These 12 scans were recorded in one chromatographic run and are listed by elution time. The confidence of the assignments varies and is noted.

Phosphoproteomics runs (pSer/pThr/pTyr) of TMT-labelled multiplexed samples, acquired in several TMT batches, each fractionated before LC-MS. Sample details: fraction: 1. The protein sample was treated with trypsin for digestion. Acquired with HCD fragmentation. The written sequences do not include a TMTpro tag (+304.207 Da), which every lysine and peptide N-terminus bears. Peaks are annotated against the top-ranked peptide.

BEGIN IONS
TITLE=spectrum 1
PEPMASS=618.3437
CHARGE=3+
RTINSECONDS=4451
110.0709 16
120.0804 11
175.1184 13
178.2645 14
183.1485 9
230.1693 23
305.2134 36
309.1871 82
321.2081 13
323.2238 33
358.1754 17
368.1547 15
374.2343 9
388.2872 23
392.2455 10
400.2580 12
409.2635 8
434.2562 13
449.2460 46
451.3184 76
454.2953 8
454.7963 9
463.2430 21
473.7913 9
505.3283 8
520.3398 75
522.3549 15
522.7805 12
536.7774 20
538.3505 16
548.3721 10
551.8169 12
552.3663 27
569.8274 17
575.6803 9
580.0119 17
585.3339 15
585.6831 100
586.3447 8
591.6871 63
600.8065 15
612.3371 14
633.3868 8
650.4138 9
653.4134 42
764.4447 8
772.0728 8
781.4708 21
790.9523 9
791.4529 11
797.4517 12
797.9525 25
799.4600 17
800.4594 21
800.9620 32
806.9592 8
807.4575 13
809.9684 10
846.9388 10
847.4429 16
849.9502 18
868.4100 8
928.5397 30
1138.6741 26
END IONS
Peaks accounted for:
585.68	parent-H3PO4+++
309.19	b3-H3PO4++
451.32	y1+
653.41	y3+
305.21	tag ion
928.54	y5+
552.37	y2+
1138.67	y7+
463.24	b5++
781.47	y4+
536.78	b6++
358.18	b3++
600.81	b7++
612.34	parent-H2O+++
551.82	b7-H3PO4++
120.08	Imm-F
764.44	y4-NH3+
Best candidate: RSS[+79.9663]PIFQTTK
Match probability: 0.90
Next best: RS[+79.9663]SPIFQTTK [0.05]
Mass error: -0.7 ppm | Observed mass: 1852.009 Da

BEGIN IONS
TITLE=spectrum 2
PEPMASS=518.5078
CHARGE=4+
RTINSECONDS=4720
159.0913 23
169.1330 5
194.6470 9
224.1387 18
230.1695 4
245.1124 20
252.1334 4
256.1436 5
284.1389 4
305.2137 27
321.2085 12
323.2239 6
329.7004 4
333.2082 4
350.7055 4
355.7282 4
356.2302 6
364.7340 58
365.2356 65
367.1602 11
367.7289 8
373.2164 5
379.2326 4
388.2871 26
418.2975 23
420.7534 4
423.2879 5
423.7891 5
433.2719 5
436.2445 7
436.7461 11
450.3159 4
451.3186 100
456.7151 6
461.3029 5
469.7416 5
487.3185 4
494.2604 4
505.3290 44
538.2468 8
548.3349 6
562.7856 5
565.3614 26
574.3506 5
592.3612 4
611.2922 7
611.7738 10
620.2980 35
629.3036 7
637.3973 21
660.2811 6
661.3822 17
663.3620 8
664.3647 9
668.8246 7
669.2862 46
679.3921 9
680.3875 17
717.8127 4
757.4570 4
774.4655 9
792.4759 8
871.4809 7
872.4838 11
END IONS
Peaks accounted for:
451.32	y1+
669.29	b8++
620.30	b8-H3PO4++
305.21	tag ion
159.09	Imm-W
637.40	y2+
611.77	b7++
538.25	b6-H2O++
367.73	y3++
668.82	b9-H3PO4++
660.28	b8-H2O++
456.72	b5-H2O++
562.79	b7-H3PO4++
373.22	b4-H3PO4++
717.81	b9++
329.70	b3-H3PO4++
Best candidate: RQS[+79.9663]SSYEDPWK
Match probability: 0.50
Next best: RQSS[+79.9663]SYEDPWK [0.40]; RQSSS[+79.9663]YEDPWK [0.05]
Observed mass: 2070.002 Da

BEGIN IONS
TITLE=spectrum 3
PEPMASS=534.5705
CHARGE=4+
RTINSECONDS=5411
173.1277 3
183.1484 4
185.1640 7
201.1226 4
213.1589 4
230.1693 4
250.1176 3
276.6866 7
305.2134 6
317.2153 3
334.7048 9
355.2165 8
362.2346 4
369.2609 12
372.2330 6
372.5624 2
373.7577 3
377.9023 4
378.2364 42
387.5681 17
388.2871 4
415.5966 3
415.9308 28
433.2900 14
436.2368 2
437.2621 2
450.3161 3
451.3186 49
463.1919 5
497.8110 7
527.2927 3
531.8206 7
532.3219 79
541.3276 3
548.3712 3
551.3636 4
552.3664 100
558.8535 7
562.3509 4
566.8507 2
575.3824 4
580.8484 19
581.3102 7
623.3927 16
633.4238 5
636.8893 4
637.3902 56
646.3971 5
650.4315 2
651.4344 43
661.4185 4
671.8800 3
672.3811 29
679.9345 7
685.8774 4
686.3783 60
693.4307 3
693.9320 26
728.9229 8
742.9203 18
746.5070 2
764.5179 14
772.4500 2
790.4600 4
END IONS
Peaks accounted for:
552.37	y2+
532.32	b4-H3PO4++
686.38	b6++
637.39	b6-H3PO4++
451.32	y1+
651.43	y3+
693.93	b7-H3PO4++
580.85	b5-H3PO4++
742.92	b7++
764.52	y4+
433.29	b2++
369.26	b1++
497.81	b3++
185.16	int(LV-CO)
581.31	b4++
276.69	y2++
305.21	tag ion
633.42	y3-H2O+
213.16	int(LV)
201.12	int(VT)
317.22	y3-H2O++
173.13	int(VT-CO)
373.76	y4-H2O++
746.51	y4-H2O+
Best candidate: KQES[+79.9663]PLLVTK
Match probability: 0.99
Mass error: -2.6 ppm | Observed mass: 2134.253 Da

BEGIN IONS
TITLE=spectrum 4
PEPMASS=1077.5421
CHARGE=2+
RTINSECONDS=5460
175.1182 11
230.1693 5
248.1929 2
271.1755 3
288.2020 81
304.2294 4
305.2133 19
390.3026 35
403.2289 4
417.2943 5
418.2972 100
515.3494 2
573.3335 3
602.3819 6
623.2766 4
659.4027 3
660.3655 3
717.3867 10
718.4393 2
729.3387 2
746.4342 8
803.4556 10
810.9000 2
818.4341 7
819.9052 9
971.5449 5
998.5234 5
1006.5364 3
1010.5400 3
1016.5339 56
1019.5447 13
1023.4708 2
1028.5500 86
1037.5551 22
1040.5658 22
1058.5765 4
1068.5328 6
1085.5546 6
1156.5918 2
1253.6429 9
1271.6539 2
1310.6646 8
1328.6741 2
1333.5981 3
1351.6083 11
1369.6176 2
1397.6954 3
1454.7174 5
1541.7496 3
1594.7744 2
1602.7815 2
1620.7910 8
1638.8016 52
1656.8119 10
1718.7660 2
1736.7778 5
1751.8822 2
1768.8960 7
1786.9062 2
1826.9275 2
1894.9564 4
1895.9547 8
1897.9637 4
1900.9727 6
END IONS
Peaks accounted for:
418.30	b1+
1028.55	parent-H3PO4++
288.20	y2+
1016.53	y10+
1638.80	y18-H3PO4+
390.30	a1+
1040.57	b9-H3PO4+
305.21	tag ion
175.12	y1+
717.39	y7+
803.46	b6+
1253.64	y13-H3PO4+
819.91	y18-H3PO4++
746.43	b5+
1310.66	y14-H3PO4+
1768.90	b17-H3PO4+
818.43	y8+
602.38	b3+
1068.53	parent-H2O++
1085.55	y11-H3PO4+
998.52	y10-H2O+
1736.78	y18+
1454.72	y16-H3PO4+
971.54	b8+
403.23	y3+
659.40	b4+
1397.70	y15-H3PO4+
271.18	y2-NH3+
660.37	y6+
1541.75	y17-H3PO4+
573.33	y5+
1156.59	y12-H3PO4+
1718.77	y18-H2O+
718.44	a5+
515.35	b2+
Best candidate: LPSGSGPAS[+79.9663]PTTGSAVDIR
Match probability: 0.95
Mass error: +0.3 ppm | Observed mass: 2153.070 Da

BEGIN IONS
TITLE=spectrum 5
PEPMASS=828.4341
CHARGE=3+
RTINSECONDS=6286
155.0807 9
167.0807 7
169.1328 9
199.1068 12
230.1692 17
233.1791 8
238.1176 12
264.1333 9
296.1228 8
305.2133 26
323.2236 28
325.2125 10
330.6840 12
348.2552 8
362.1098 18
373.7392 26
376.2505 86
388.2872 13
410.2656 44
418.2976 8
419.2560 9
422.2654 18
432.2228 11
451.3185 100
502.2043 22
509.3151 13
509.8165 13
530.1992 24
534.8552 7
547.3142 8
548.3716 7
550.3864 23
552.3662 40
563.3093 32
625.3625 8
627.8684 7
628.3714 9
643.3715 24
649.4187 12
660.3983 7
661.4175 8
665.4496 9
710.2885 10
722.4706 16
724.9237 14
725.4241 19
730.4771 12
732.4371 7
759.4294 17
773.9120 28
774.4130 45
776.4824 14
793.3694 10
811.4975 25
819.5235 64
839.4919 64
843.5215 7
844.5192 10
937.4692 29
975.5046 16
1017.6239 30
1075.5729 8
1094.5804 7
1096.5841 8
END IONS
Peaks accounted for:
451.32	y1+
376.25	b1+
839.49	b6-H3PO4+
819.52	y5+
774.41	y12++ 13C
410.27	y5++
552.37	y2+
1017.62	y7+
937.47	b6+
773.91	y12++
305.21	tag ion
530.20	int(PPS[+79.9663]PA)
643.37	b4-H3PO4+
725.42	y12-H3PO4++ 13C
362.11	int(PPS[+79.9663])
722.47	y4+
724.92	y12-H3PO4++
509.82	y7++ 13C
509.32	y7++
199.11	int(PT)
665.45	y3+
628.37	y10-H3PO4++ 13C
155.08	int(PG)
348.26	a1+
627.87	y10-H3PO4++
Best candidate: APST[+79.9663]PVPPS[+79.9663]PAPTPGLTK
Match probability: 0.85
Next best: APS[+79.9663]TPVPPS[+79.9663]PAPTPGLTK [0.15]
Mass error: +1.4 ppm | Observed mass: 2482.280 Da

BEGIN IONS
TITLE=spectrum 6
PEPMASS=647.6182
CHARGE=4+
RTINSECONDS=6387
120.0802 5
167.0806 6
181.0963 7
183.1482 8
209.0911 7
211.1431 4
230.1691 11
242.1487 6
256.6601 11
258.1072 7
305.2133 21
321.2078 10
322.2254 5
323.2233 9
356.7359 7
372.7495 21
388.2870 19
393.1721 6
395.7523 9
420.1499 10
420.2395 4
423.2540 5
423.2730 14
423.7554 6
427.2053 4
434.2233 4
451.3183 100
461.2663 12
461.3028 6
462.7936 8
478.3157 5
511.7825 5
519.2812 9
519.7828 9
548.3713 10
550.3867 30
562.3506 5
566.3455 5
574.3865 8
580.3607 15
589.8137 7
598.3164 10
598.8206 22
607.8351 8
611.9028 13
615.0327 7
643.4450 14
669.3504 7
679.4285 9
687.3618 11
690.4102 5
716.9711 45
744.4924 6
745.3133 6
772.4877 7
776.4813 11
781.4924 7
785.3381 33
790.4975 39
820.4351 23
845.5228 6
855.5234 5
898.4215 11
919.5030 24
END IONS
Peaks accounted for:
451.32	y1+
716.97	y7++
790.50	y4+
785.34	b4+
305.21	tag ion
580.36	y2+
643.45	int(PIK)
611.90	y5++
461.27	b2-H3PO4+
898.42	b5+
687.36	b4-H3PO4+
395.75	y4++
183.15	int(PI-CO)
258.11	int(QE)
781.49	y8++
772.49	y4-H2O+
242.15	int(IQ)
845.52	y9++
478.32	y7+++
562.35	y2-H2O+
211.14	int(PI)
Best candidate: SS[+79.9663]PEIQEPIKPLEK
Match probability: 0.90
Next best: S[+79.9663]SPEIQEPIKPLEK [0.10]
Mass error: -2.1 ppm | Observed mass: 2586.444 Da

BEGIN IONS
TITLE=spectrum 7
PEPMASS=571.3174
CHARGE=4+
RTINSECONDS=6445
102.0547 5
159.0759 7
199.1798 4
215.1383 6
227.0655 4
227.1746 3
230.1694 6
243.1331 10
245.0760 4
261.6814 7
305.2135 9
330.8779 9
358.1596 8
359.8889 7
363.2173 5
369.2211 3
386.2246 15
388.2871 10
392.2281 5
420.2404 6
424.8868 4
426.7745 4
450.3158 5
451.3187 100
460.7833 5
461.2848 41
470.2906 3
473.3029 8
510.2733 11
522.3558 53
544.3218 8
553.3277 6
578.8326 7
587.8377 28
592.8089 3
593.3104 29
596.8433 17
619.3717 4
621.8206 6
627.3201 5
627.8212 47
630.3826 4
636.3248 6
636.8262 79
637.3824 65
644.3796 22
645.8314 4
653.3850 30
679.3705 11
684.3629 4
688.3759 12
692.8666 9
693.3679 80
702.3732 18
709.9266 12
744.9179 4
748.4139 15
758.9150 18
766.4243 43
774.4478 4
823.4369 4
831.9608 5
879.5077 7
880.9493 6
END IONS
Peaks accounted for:
451.32	y1+
693.37	b7-H2O++
636.83	b6-H2O++
637.38	y3+
522.36	y2+
766.42	y4+
461.28	b3-H3PO4++
653.39	b7-H3PO4++
593.31	b5-H2O++
758.92	b8++
702.37	b7++
596.84	b6-H3PO4++
748.41	y4-H2O+
709.93	b8-H3PO4++
510.27	b3++
243.13	int(LE)
305.21	tag ion
358.16	int(LED)
879.51	y5+
261.68	y2++
420.24	b1+
880.95	b10++
553.33	b5-H3PO4++
215.14	int(LE-CO)
102.05	Imm-E
831.96	b10-H3PO4++
823.44	b9++
227.07	int(ED-H2O)
774.45	b9-H3PO4++
645.83	b6++
619.37	y3-H2O+
426.77	b2++
245.08	int(ED)
199.18	int(LL-CO)
227.17	int(LL)
Best candidate: DKS[+79.9663]PSSLLEDAK
Match probability: 0.98
Mass error: +0.7 ppm | Observed mass: 2281.240 Da

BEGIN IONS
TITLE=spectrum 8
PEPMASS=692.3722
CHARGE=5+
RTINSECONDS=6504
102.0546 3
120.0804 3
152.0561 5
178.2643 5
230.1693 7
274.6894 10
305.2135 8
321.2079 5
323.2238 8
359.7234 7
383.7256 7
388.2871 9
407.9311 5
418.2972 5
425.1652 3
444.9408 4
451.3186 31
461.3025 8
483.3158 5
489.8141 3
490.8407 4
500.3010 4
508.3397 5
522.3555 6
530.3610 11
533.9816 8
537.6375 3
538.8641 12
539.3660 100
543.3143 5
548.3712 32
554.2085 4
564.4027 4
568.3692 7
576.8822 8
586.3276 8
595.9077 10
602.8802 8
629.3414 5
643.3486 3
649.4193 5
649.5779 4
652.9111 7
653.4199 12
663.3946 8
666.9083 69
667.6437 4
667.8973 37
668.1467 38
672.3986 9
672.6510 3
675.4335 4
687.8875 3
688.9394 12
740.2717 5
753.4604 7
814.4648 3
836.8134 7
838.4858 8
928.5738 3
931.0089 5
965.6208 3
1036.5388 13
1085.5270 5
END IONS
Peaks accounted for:
539.37	y4++
666.91	b7-H3PO4++
548.37	y2+
451.32	y1+
653.42	y6++
688.94	y7++
530.36	y2-H2O+
595.91	y5++
274.69	y2++
602.88	b6-H3PO4++
305.21	tag ion
568.37	b5++
753.46	y8++
483.32	b3++
418.30	b1+
1085.53	b14-H3PO4++
490.84	y3++
965.62	b3+
643.35	b6-NH3++
102.05	Imm-E
Best candidate: LKN[+0.9840]GLS[+79.9663]QPS[+79.9663]EEEADIPKPK
Match probability: 0.90
Mass error: -1.6 ppm | Observed mass: 3456.825 Da

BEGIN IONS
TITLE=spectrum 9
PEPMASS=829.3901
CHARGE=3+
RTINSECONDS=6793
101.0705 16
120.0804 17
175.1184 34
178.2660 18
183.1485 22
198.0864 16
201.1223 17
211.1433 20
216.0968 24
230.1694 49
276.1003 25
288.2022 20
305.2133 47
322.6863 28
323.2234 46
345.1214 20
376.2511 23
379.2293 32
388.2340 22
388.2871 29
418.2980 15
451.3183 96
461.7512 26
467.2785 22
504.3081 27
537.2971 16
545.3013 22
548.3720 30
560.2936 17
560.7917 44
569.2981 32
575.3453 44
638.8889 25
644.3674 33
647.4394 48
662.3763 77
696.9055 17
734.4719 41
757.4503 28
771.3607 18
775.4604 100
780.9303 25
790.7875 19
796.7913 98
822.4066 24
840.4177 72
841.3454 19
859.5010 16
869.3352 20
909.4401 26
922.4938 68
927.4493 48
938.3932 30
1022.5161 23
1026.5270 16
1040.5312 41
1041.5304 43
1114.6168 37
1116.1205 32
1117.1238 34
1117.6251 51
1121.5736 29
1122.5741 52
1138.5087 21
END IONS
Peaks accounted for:
775.46	b5+
662.38	b4+
922.49	b6+
305.21	tag ion
575.35	b3+
175.12	y1+
644.37	b4-H2O+
938.39	y8-H3PO4+
757.45	b5-H2O+
504.31	b2+
376.25	b1+
545.30	y5-H3PO4+
1138.51	y10-H3PO4+
288.20	y2+
841.35	y7-H3PO4+
101.07	Imm-Q
Best candidate: AQASLM[+15.9949]QSLLSPS[+79.9663]ETSS[+79.9663]LR
Match probability: 0.35
Next best: AQASLM[+15.9949]QSLLSPS[+79.9663]ETS[+79.9663]SLR [0.20]; AQASLM[+15.9949]QSLLSPS[+79.9663]ET[+79.9663]SSLR [0.20]; AQASLM[+15.9949]QSLLS[+79.9663]PSETSS[+79.9663]LR [0.05]
Observed mass: 2485.148 Da

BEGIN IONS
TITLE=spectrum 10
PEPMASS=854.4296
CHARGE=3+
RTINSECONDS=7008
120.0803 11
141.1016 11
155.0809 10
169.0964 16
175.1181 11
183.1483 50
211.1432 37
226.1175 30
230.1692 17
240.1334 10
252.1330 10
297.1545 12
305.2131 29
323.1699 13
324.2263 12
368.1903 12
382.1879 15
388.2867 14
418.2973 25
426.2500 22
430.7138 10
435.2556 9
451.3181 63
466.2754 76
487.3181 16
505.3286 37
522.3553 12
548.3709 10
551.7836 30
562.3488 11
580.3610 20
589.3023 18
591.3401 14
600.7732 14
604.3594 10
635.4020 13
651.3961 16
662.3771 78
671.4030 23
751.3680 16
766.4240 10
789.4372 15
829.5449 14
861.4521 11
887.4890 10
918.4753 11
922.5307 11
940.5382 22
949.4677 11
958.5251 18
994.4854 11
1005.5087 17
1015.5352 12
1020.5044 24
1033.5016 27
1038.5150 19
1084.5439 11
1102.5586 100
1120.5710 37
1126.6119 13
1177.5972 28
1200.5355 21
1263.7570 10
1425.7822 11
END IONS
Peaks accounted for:
1102.56	y11-H3PO4+
466.28	y4+
505.33	b2+
551.78	y11-H3PO4++
305.21	tag ion
418.30	b1+
1020.50	b7-H2O+
671.40	b4-H3PO4+
940.54	b7-H3PO4+
1200.54	y11+
1038.52	b7+
1005.51	y10-H3PO4+
751.37	b4-H2O+
487.32	b2-H2O+
600.77	y11++
323.17	int(QPP)
324.23	int(PIL)
949.47	b6-H2O+
1425.78	y14-H3PO4+
175.12	y1+
861.45	y8-H3PO4+
918.48	y9-H3PO4+
1263.76	b10-H3PO4+
Best candidate: LSPS[+79.9663]PTAPILPSGPS[+79.9663]TQPPPR
Match probability: 0.55
Next best: LSPS[+79.9663]PTAPILPSGPST[+79.9663]QPPPR [0.30]; LS[+79.9663]PSPTAPILPSGPS[+79.9663]TQPPPR [0.05]
Observed mass: 2560.267 Da

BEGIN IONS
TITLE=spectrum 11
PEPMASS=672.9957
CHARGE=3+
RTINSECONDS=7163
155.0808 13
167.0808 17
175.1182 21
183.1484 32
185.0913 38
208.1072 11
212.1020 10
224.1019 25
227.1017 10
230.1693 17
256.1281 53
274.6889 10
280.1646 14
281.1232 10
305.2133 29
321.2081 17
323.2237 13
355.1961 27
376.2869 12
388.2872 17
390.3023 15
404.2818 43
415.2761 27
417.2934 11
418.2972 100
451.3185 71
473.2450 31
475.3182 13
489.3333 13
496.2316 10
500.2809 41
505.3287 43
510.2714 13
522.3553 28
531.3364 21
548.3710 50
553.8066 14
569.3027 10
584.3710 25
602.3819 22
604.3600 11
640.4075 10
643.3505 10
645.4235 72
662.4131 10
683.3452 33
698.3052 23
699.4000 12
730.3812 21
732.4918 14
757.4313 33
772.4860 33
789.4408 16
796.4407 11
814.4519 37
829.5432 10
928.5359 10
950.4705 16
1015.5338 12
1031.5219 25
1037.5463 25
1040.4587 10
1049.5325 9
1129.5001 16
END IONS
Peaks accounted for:
418.30	b1+
256.13	int(PSA)
500.28	y4+
683.35	y6-H3PO4+
772.49	b5+
305.21	tag ion
355.20	int(PSAV)
584.37	b3-H2O+
602.38	b3+
175.12	y1+
390.30	a1+
928.54	b7-H3PO4+
569.30	y5-H3PO4+
496.23	y8++
Best candidate: IPSAVSS[+79.9663]PLNS[+79.9663]PLDR
Match probability: 0.65
Next best: IPSAVS[+79.9663]SPLNS[+79.9663]PLDR [0.30]
Observed mass: 2015.965 Da

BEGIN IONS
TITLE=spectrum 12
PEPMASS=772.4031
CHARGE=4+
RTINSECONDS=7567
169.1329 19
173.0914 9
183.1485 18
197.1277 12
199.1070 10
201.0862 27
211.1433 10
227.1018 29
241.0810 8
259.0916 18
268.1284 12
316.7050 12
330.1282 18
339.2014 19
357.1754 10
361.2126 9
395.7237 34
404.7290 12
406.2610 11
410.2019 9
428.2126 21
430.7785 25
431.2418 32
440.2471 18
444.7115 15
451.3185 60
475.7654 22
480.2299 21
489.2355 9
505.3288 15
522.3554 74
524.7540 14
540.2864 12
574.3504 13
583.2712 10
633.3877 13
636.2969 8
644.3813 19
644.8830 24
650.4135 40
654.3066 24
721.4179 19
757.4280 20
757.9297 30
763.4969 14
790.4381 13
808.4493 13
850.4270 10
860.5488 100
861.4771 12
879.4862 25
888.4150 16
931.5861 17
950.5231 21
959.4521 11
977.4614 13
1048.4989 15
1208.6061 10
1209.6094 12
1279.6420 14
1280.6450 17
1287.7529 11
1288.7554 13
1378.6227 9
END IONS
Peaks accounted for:
860.55	y5+
522.36	y2+
451.32	y1+
650.41	y3+
757.93	y12++ 13C
227.10	int(PE)
201.09	int(AE)
879.49	b6-H3PO4+
430.78	y5++
644.88	y10++ 13C
428.21	int(PSTAA)
950.52	b7-H3PO4+
757.43	y12++
644.38	y10++
721.42	b4-H3PO4+
339.20	int(PLQ)
169.13	int(PV-CO)
259.09	int(EE)
183.15	int(PL-CO)
330.13	int(AEE)
931.59	y6+
1280.65	b10-H3PO4+ 13C
888.42	b5-H2O+
505.33	b2+
1048.50	b7+
1279.64	b10-H3PO4+
763.50	y4+
977.46	b6+
574.35	b3-H3PO4+
1288.76	y10+ 13C
808.45	b5-H3PO4+
633.39	y3-NH3+
197.13	int(PV)
1209.61	b9-H3PO4+ 13C
1287.75	y10+
959.45	b6-H2O+
406.26	b1+
1208.61	b9-H3PO4+
211.14	int(PL)
583.27	int(PEPSTA)
357.18	int(PSTA)
199.11	int(PE-CO)
173.09	int(TA)
241.08	int(EE-H2O)
Best candidate: TVS[+79.9663]FSAAEEAPVPEPSTAAPLQAK
Match probability: 0.98
Mass error: -1.2 ppm | Observed mass: 3085.583 Da